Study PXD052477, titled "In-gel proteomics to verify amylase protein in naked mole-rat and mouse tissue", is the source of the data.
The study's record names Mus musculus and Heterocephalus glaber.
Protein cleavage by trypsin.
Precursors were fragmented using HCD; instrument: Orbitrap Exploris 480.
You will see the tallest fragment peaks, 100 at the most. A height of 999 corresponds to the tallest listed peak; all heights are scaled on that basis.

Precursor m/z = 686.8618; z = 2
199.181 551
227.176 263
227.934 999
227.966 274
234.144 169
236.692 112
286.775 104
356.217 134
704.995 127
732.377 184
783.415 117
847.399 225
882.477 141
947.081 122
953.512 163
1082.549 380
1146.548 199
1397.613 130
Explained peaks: 234.144 -> y2 +SK, 732.377 -> y6, 847.399 -> y7 +D, 1146.548 -> y10 +EAV, 227.176 -> b2 +LI, 356.217 -> b3 +E, 953.512 -> y9-CH4SO, 1082.549 -> y10-CH4SO, 199.181 -> a2
Leading candidate: LIEAVDHM(ox)LTSK
Certainty: 90%
Modified residues: oxidation on M8
Monoisotopic mass: 1371.7068 Da
Mass error: +1.6 ppm
Share of listed intensity explained: 52%
Bond coverage: 5 of 11
Observed mass: 1371.709 Da
Order not fixed by the main ion series: A4-V5, H7-T10, S11-K12